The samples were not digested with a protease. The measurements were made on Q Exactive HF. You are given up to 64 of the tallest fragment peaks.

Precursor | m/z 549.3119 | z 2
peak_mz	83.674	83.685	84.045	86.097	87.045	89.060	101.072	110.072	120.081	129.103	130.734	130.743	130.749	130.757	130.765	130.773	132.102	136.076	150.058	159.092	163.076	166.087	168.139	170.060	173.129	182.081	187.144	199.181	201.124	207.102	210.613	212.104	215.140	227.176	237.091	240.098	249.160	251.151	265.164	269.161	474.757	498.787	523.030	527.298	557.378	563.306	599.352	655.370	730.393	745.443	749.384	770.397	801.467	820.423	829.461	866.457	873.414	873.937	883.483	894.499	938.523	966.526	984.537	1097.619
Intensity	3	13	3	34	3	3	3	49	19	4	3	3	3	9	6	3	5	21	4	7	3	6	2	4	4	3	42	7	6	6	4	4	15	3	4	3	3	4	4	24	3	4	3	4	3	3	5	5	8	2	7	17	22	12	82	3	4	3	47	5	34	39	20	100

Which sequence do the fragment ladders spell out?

The neutral mass of the precursor (m/z 549.3119, 2+) is 1096.609 Da.

y ions in order from the C-terminus, measured from water plus a proton (19.018):
y1 132.102: +113.084 = L/I
y2 269.161: +137.059 = H
y? 655.370: +386.209 = a gap, left open
y? 770.397: +115.027 = D
y? 883.483: +113.086 = L/I
Delta mass, final y ion to intact peptide (MH+): 214.13 = maybe L/I + T; order not shown

The b series goes from the N-terminus, and its starting value is a proton (1.007):
b2 215.140: +214.133 = maybe L/I + T; order not shown
b? 599.352: +384.212 = a gap, left open
b? 730.393: +131.041 = M
b? 829.461: +99.068 = V
b? 966.526: +137.065 = H
The gap from the last b ion to the whole peptide (MH+, less water) is 113.08, which corresponds to L/I

b 599.352 plus y 655.370 differs from the neutral mass plus two protons by 156.10 = R

Reading, N- to C-terminus: [214.133]LDRMVHL (unresolved stretches are given as masses). L = Leu or Ile.

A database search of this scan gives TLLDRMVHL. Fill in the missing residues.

214.133 Da is TL, whose residues add up to 214.132.
Its calculated mass is 1096.606 Da, and the precursor gives 1096.609.

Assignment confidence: 99%
Fragment assignments: 1097.619 is parent, 829.461 is b7, 110.072 is H immonium, 883.483 is y7, 187.144 is a2, 966.526 is b8, 86.097 is L/I immonium, 938.523 is a8, 269.161 is y2, 801.467 is a7, 770.397 is y6, 215.140 is b2, 730.393 is b6, 199.181 is int(LL-28), 132.102 is y1, 599.352 is b5, 655.370 is y5, 498.787 is y8^2, 251.151 is y2-18, 474.757 is b8-18^2, 227.176 is int(LL), 866.457 is y7-17